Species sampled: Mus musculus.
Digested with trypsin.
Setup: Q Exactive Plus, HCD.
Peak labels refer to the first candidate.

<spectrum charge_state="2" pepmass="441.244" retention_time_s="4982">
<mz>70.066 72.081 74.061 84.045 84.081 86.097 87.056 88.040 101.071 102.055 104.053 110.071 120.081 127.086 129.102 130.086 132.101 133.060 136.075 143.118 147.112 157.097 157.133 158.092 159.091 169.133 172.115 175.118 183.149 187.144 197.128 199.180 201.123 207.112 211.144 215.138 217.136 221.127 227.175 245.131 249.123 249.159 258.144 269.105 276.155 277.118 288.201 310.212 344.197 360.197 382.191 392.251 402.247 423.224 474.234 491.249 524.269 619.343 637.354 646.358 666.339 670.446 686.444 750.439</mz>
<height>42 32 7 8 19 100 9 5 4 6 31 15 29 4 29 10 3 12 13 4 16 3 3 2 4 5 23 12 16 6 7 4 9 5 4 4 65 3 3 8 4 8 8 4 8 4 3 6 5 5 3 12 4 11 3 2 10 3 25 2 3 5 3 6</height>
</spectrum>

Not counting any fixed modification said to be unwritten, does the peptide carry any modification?
Modifications to report: none.

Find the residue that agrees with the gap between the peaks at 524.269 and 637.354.
The step is 113.085; leucine or isoleucine (L/I) has residue mass 113.084 and matches it.

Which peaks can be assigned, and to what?
y1 147.112
y2 276.155
y3 423.224
y4 524.269
y5 637.354
y6 750.439
b2 245.131
y1-18 129.102
y1-17 130.086
y2-18 258.144
y5-18 619.343
a2 217.136
int. LT-28 187.144
int. LT-18 197.128
int. IL-28 199.180
int. LT 215.138
int. TF-28 221.127
int. IL 227.175
int. TF 249.123
int. FE 277.118
int. LTFE 491.249
imm. T 74.061
imm. E-18 84.045
imm. K-17 84.081
imm. L/I 86.097
imm. E 102.055
imm. M 104.053
imm. F 120.081

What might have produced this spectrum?
MILTFEK (confident, 99%)

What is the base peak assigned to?
m/z 86.097 is imm. L/I: the immonium ion of leucine or isoleucine.

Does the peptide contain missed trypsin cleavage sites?
Zero missed sites.